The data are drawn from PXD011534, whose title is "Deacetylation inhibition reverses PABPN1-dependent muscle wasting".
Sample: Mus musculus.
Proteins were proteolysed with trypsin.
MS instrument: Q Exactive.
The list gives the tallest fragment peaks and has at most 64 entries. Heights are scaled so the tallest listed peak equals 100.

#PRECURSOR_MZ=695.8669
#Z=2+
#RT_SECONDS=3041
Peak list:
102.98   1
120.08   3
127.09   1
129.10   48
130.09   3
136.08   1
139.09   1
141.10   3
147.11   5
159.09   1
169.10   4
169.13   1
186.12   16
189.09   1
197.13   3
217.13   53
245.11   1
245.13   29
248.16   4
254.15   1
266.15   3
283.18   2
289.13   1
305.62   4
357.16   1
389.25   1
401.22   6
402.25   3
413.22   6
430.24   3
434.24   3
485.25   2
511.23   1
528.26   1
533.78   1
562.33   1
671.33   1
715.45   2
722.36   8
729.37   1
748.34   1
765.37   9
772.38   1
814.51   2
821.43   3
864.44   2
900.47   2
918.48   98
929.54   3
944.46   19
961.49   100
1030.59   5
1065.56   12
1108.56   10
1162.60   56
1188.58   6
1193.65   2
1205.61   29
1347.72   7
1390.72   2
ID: GKPFPVC[+57.0215]K[+43.0058]WTK
Estimated confidence: fairly high, 90%
PTMs: carbamidomethylation on C7 and carbamylation on K8
Elemental formula: C65H99N17O15S
Calculated mass: 1389.7227 Da
Explained intensity: 47%
Bonds covered: 8 of 10
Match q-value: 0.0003
Protein: Titin (Ttn, A2ASS6)
Organism: Mus musculus
Observed mass: 1389.719 Da
Fragment ions:
m/z 120.08: imm F
m/z 129.10: y1-H2O+
m/z 130.09: y1-NH3+
m/z 147.11: y1+
m/z 159.09: imm W
m/z 169.10: b2-NH3+
m/z 186.12: b2+
m/z 248.16: y2+
m/z 266.15: b3-NH3+
m/z 283.18: b3+
m/z 357.16: int(PVC[+57.0215])
m/z 402.25: a4+
m/z 413.22: b4-NH3+
m/z 430.24: b4+
m/z 434.24: y3+
m/z 528.26: int(PVC[+57.0215]K[+43.0058])
m/z 748.34: y5-NH3+
m/z 765.37: y5+
m/z 772.38: int(PFPVC[+57.0215]K[+43.0058])
m/z 864.44: y6+
m/z 944.46: y7-NH3+
m/z 961.49: y7+
m/z 1108.56: y8+
m/z 1188.58: y9-NH3+
m/z 1205.61: y9+
m/z 1390.72: precursor+